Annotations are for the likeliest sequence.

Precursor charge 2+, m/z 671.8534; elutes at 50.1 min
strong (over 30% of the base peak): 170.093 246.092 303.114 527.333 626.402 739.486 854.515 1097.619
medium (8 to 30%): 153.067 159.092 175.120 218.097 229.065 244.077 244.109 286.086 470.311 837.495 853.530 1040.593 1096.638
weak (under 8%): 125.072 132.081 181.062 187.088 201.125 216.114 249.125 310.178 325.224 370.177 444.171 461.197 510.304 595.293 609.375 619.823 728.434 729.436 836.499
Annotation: 175.120: y1 +R; 470.311: y4 +PVV; 527.333: y5 +G; 626.402: y6 +V; 739.486: y7 +L; 854.515: y8 +N[Deamidated]; 1040.593: y9 +W; 1097.619: y10 +G; 246.092: b2 +NM; 303.114: b3 +G; 510.304: y5-NH3; 609.375: y6-NH3; 837.495: y8-NH3; 229.065: b2-NH3; 286.086: b3-NH3; 218.097: a2; 216.114: int. GW-CO; 244.109: int. GW; 159.092: imm. W
Assignment: NMGWN[Deamidated]LVGPVVR (0.99)
Modifications: deamidation on N5; Chemical formula: C60H95N17O16S; Intensity explained: 80%; Taxon: Homo sapiens; Measured neutral mass: 1341.692 Da; Order not fixed by the main ion series: N1-M2, P9-V11

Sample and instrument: Source species: Homo sapiens. Proteins were subjected to digestion with trypsin. Fragmented using HCD.